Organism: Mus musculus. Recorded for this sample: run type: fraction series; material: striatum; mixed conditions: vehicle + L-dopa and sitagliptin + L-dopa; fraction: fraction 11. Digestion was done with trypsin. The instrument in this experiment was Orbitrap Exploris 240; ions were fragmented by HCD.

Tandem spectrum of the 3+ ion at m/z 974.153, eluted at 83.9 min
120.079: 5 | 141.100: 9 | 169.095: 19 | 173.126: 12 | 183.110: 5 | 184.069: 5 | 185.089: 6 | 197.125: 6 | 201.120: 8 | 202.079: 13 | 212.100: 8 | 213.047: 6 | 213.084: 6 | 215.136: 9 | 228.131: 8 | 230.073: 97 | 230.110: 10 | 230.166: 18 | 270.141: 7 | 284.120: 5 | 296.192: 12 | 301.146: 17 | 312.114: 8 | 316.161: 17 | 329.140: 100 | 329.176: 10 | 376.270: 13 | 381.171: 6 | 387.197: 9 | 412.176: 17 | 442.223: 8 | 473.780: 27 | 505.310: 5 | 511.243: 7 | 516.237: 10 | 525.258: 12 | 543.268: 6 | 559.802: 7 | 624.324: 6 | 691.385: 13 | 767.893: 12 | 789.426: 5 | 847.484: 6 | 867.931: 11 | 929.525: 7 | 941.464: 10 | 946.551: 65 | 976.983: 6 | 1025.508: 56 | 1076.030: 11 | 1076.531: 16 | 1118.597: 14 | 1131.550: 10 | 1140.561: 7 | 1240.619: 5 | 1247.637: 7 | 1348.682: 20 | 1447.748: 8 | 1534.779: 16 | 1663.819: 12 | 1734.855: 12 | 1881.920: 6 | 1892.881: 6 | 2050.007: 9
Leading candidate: NDVITVQTPAFAESVTEGDVRWEK[+229.1629] (confidence 99%)
Mods: a TMT 6/10/11-plex tag on K24 | Calculated mass: 2919.4817 Da | Share of listed intensity explained: 90% | Bonds covered: 20 of 23 | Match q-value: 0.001 | From protein: Dihydrolipoyllysine-residue succinyltransferase component of 2-oxoglutarate dehydrogenase complex, mitochondrial (Dlst, Q9D2G2) | Position in protein: 69-92 | Measured neutral mass: 2919.437 Da | Order not shown by the fragments: N1-D2, V6-Q7, G18-D19
Fragment annotation: 329.140 = b3, 230.073 = b2, 946.551 = y5, 1025.508 = y16(2+), 473.780 = y5(2+), 1348.682 = y9, 169.095 = int. PA, 230.166 = cleaved tag, 316.161 = int. PAF, 301.146 = a3, 1076.531 = y17(2+) M+1, 1534.779 = y11, 1118.597 = y7, 376.270 = y1, 202.079 = a2, 691.385 = y3, 767.893 = y11(2+), 1663.819 = y12, 525.258 = b5-18, 173.126 = int. TV-28, 1734.855 = y13, 867.931 = y13(2+), 1076.030 = y17(2+), 516.237 = int. PAFAE, 941.464 = y14(2+), 329.176 = int. TVQ, 230.110 = int. QT, 1131.550 = y18-17(2+), 387.197 = int. PAFA, 2050.007 = y16, 215.136 = int. IT, 141.100 = int. PA-28, 312.114 = b3-17, 228.131 = int. VQ, 212.100 = int. QT-18, 442.223 = b4, 201.120 = int. TV, 1447.748 = y10, 1247.637 = y8, 559.802 = y7(2+), 270.141 = int. TPA, 929.525 = y5-17, 624.324 = y8(2+), 197.125 = int. IT-18, 543.268 = b5, 213.047 = b2-17, 1881.920 = y14, 976.983 = y15(2+), 847.484 = y4, 183.110 = int. TV-18, 120.079 = immonium F, 505.310 = y2